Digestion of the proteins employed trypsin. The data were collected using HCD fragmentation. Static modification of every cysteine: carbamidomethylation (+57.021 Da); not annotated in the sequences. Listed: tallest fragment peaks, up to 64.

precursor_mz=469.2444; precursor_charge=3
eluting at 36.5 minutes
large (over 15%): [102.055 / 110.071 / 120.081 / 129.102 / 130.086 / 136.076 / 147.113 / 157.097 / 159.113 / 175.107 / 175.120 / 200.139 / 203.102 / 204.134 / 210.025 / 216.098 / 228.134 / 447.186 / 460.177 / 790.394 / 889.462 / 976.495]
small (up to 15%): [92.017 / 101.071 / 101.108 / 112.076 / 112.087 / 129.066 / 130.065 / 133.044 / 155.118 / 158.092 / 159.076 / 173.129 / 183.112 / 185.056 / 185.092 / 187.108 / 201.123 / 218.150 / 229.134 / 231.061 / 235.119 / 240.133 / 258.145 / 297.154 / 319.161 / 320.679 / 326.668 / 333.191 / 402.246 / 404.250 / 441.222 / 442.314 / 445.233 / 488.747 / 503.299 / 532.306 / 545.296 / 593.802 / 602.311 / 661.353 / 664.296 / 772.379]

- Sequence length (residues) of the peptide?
  A total of 12 residues.

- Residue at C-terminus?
  It is lysine (K).

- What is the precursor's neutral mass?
  1404.711 Da, obtained as 3 × (m/z − 1.00728).

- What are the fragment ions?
  - Q immonium, 101.071
- K immonium, 101.108
- E immonium, 102.055
- y1-H2O, 129.102
- y1-NH3, 130.086
- y1, 147.113
- a2, 175.107
- b2-H2O, 185.092
- b2, 203.102
- y2-H2O, 258.145
- y3, 404.250
- y7++, 445.233
- y8++, 488.747
- y4, 532.306
- y9++, 545.296
- y10-NH3++, 593.802
- y10++, 602.311
- y5, 661.353
- y6-H2O, 772.379
- y6, 790.394
- y7, 889.462
- y8, 976.495

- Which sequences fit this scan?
  - TTNLSVEEQKEK (firm)

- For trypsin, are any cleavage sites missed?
  Cleavage did not occur after K10; the total is 1.

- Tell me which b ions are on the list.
  b2.

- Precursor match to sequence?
  From the calculated m/z, 469.2438, an error of +1.2 ppm follows.

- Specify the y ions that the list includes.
  y1, y3, y4, y5, y6, y7, y8, y9 and y10.